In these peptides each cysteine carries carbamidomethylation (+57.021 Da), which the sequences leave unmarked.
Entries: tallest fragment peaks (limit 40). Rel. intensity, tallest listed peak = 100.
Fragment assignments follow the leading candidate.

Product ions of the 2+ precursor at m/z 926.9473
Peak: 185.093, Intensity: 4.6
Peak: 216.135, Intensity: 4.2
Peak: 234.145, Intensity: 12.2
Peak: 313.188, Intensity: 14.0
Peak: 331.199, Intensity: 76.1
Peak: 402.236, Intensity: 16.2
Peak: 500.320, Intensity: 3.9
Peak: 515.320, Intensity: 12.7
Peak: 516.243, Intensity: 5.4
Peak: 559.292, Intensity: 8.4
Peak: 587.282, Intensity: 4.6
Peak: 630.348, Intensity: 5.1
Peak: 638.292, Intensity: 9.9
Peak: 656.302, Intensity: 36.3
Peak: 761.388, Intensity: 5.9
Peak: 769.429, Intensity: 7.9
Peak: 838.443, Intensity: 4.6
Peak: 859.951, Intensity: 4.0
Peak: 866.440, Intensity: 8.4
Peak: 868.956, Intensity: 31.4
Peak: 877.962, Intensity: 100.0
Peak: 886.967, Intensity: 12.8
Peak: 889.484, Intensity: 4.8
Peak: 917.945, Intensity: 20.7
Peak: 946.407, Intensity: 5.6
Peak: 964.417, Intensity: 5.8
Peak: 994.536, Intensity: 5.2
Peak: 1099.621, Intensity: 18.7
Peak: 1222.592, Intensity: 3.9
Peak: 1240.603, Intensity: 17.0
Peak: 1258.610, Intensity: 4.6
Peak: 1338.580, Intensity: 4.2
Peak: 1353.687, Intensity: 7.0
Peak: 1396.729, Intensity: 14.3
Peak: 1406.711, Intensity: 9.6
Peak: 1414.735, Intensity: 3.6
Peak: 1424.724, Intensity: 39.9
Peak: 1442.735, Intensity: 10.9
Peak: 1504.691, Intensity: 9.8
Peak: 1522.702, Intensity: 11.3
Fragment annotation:
234.145,y2 +SK
331.199,y3 +P
402.236,y4 +A
515.320,y5 +L
630.348,y6 +D
761.388,y7 +M
889.484,y8 +K
1099.621,y10 +PI
516.243,b4
587.282,b5 +A
964.417,b8 +S(ph)PI
1338.580,b11 +KMD
1522.702,b13 +LA
216.135,y2-H2O
313.188,y3-H2O
656.302,b6-H3PO4
866.440,b8-H3PO4
946.407,b8-H2O
994.536,b9-H3PO4
1240.603,b11-H3PO4
1353.687,b12-H3PO4
1424.724,b13-H3PO4
1504.691,b13-H2O
559.292,a5
877.962,parent-H3PO4++
917.945,parent-H2O++
185.093,int PS
Putative peptide: ETERAS(ph)PIKMDLAPSK, secure, 99%
PTMs: phosphorylation on S6
Elemental formula: C75H130N21O29PS
Monoisotopic mass: 1851.8802 Da
Share of listed intensity explained: 79%
Cleavages seen: 10 of 15
Measured neutral mass: 1851.880 Da
Order not shown by the fragments: E1-R4, P7-I8, S15-K16

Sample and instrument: Species in the dataset: Saccharomyces cerevisiae and Homo sapiens. Experimental condition: extract: phosphopeptides (Fe(III)-IMAC enrichment). The experiment used Orbitrap Fusion Lumos as its mass spectrometer.